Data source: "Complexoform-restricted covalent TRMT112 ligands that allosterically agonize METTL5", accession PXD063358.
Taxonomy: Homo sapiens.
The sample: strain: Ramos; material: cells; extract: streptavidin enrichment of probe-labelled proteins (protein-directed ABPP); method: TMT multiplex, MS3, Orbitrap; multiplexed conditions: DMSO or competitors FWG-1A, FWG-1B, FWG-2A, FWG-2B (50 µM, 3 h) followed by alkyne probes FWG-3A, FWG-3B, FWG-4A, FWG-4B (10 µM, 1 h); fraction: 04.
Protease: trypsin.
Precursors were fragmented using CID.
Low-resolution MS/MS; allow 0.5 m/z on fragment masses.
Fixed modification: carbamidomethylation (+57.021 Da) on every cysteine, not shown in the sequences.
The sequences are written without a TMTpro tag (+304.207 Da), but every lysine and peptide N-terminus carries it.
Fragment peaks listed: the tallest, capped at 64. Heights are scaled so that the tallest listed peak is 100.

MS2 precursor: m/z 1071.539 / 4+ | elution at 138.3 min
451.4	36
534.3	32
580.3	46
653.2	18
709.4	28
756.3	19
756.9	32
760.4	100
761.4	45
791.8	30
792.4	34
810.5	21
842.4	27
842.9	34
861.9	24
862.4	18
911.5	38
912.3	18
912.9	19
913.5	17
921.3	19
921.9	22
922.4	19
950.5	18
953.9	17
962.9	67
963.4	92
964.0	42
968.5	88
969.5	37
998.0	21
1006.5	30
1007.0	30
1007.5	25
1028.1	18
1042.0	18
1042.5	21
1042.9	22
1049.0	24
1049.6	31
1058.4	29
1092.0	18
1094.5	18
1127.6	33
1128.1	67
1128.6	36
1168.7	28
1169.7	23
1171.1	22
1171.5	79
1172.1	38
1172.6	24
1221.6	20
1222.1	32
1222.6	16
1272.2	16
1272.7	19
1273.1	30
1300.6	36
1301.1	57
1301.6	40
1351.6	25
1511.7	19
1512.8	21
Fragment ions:
451.4: y1
580.3: y2
709.4: y3
810.5: y4
911.5: y5
968.5: y6
1168.7: y8
1092.0: y18^2
1128.1: y19^2
1171.5: y20^2
1222.1: y21^2
1272.2: y22^2
1301.1: y23^2
1351.6: y24^2
534.3: b3
760.4: b5
1511.7: b12
1094.5: b20^2
950.5: y6-H2O
1006.5: b18-H2O^2
1042.0: b19-H2O^2
761.4: b5 M+1
912.3: y5 M+1
969.5: y6 M+1
1169.7: y8 M+1
1512.8: b12 M+1
Possible peptides:
1) ASAPEPPAEEEVATGTTSASDDLEALGTLSLGTTEEK (high, 99%)
Chemical formula: C169[13C]14H298N40[15N]4O72; Theoretical neutral mass: 4282.1361 Da; Intensity explained: 47%; Residues the ladder does not order: A1-A3, P4-E5, P6-V12, D21-L29, S30-L31